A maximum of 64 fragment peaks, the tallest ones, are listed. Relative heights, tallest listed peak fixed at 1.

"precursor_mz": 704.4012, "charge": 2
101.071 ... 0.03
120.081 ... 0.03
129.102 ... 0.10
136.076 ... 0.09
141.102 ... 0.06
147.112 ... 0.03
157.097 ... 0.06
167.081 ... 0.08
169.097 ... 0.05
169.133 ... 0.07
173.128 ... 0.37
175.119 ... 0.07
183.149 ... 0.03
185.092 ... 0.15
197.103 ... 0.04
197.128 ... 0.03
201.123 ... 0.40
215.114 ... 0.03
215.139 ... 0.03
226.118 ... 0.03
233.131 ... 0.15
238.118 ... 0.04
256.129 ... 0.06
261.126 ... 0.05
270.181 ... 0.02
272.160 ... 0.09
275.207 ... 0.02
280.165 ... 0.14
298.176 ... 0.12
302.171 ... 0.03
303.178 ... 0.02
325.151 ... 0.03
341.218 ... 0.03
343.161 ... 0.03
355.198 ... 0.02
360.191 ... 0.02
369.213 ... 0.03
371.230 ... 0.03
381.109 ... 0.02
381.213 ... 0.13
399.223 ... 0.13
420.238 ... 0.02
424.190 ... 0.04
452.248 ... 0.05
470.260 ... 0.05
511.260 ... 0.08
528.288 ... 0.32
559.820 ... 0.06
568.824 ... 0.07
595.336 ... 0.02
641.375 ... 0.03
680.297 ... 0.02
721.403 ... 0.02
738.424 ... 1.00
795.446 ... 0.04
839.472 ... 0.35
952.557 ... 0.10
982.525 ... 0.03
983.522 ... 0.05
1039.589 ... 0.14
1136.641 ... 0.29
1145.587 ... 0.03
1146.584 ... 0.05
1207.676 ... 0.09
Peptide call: TVAPSLTPIPQQR (99%)
Mods: none
Precursor error: -0.2 ppm
Intensity explained: 78%
Cleavages seen: 10 of 12
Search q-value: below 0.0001
Precursor neutral mass: 1406.788 Da
Order not shown by the fragments: T1-V2, P10-Q11
Marked peaks: 101.071: immonium Q | 141.102: int(AP-CO) | 157.097: int(PS-CO) | 167.081: int(PS-H2O) | 169.097: int(AP) | 173.128: a2 | 175.119: y1 | 185.092: int(PS) | 197.128: int(LT-H2O) | 201.123: b2 | 215.139: int(LT) | 226.118: int(PQ) | 238.118: int(APS-H2O) | 256.129: int(APS) | 272.160: b3 | 280.165: int(PSL-H2O) | 298.176: int(PSL) | 302.171: int(SLT) | 303.178: y2 | 341.218: a4 | 355.198: int(VAPS) | 369.213: b4 | 399.223: int(PSLT) | 420.238: y7++ | 511.260: y4-NH3 | 528.288: y4 | 559.820: y10-H2O++ | 568.824: y10++ | 595.336: y11-H2O++ | 641.375: y5 | 721.403: y6-NH3 | 738.424: y6 | 839.472: y7 | 952.557: y8 | 1039.589: y9 | 1136.641: y10 | 1207.676: y11

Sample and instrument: The biological material was derived from Drosophila melanogaster. Protease: trypsin. Fragmentation by HCD; spectra measured on Q Exactive.